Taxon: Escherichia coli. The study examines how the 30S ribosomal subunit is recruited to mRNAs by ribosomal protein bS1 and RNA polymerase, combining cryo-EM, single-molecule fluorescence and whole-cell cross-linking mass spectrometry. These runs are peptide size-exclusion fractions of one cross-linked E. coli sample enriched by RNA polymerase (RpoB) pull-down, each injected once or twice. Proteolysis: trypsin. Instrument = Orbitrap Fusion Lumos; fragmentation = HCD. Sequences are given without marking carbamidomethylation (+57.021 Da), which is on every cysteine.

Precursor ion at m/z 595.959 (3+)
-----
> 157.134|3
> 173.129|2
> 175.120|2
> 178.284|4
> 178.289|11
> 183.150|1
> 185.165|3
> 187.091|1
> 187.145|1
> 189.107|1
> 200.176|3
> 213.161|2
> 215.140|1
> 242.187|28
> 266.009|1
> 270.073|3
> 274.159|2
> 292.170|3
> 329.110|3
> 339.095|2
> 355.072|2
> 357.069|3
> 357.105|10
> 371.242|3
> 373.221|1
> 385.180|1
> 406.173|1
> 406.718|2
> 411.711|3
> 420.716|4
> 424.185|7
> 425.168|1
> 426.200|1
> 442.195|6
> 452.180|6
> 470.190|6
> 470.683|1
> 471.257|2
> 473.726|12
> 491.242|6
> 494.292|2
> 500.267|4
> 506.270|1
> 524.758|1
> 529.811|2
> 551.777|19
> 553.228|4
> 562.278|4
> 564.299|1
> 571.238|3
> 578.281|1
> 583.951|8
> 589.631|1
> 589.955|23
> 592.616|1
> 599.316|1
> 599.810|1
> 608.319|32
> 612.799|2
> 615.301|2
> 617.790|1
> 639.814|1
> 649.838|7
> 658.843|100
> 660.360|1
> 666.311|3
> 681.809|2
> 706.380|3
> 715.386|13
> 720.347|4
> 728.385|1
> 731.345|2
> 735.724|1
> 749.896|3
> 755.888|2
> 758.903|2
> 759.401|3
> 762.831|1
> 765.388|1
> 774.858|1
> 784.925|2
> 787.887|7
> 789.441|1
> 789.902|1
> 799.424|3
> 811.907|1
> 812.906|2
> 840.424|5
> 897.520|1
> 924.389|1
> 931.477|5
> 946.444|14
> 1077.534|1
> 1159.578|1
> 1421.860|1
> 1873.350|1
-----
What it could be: {"N[Ammonia-loss]GDSLTLRPEGTAGCVR": 0.70, "something else": 0.30}
Observed mass: 1784.855 Da
Explained peaks: y12²⁺ 658.843, y11²⁺ 608.319, precursor-H2O³⁺ 589.955, y10²⁺ 551.777, y9 946.444, y13²⁺ 715.386, y9²⁺ 473.726, b4 357.105, y12-H2O²⁺ 649.838, b5 470.190, b5-H2O 452.180, y4 491.242, a5 442.195, b8 840.424, b6-H2O 553.228, y5 562.278, b8²⁺ 420.716, y7 720.347, b3 270.073, a4 329.110, b6 571.238, b7-H2O 666.311, y14-H2O²⁺ 749.896, b8-H2O²⁺ 411.711, y14²⁺ isotope 759.401, TLR internal 371.242, y13-H2O²⁺ 706.380, b4-H2O 339.095, y1 175.120, b12²⁺ 612.799, y14²⁺ 758.903, LT internal 215.140, y11-H2O²⁺ 599.316, y14³⁺ 506.270, y11-NH3²⁺ 599.810, LT-CO internal 187.145, b10-H2O²⁺ 524.758